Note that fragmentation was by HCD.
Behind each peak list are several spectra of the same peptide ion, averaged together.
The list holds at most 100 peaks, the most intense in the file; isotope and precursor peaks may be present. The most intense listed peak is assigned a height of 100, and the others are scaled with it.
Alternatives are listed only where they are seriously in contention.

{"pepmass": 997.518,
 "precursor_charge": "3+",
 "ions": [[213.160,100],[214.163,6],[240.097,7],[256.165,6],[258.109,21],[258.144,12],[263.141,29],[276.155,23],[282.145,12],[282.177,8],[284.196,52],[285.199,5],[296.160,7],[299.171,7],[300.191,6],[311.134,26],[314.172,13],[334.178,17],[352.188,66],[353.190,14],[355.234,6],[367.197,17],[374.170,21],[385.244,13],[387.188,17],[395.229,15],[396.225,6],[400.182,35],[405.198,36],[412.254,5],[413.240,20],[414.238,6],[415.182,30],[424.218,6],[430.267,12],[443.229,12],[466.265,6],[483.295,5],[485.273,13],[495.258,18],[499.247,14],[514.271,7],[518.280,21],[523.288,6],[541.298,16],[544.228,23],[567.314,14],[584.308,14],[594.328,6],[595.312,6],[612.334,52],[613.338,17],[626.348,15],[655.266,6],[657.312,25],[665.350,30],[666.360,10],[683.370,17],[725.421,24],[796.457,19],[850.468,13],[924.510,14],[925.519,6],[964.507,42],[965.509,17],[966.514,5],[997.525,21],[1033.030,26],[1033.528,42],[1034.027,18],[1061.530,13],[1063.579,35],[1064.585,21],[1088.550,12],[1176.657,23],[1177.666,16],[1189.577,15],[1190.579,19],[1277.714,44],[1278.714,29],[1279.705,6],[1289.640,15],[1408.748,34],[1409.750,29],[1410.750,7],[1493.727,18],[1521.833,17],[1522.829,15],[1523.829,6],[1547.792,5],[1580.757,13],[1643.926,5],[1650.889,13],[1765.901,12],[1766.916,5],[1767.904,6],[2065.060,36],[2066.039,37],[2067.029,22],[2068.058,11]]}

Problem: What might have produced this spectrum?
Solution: VLAEQALAQPTTDELM(+15.99)TLVNK(+43.01)FIEEK
Match probability: 98%

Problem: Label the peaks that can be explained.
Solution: 213.160 b2+ | 284.196 b3+ | 612.334 b6+ | 964.507 y25+++ | 405.198 y3+ | 400.182 int. AEQA | 415.182 int. PTTD | 665.350 y5+ | 657.312 int. PTTDEL | 725.421 b7+ | 544.228 int. PTTDE | 276.155 y2+ | 518.280 y4+ | 997.525 p+++ | 413.240 b4+ | 796.457 b8+ | 387.188 y3-H2O+ | 613.338 b6+ isotope | 541.298 b5+ | 395.229 b4-H2O+ | 924.510 b9+ | 385.244 a4+ | 314.172 int. LAE | 258.144 y2-H2O+ | 666.360 y5+ isotope | 296.160 int. LAE-H2O | 256.165 int. ALA | 594.328 b6-H2O+ | 396.225 b4-H2O+ isotope | 523.288 b5-H2O+ | 214.163 b2+ isotope | 925.519 b9+ isotope | 595.312 b6-NH3+ | 414.238 b4+ isotope | 285.199 b3+ isotope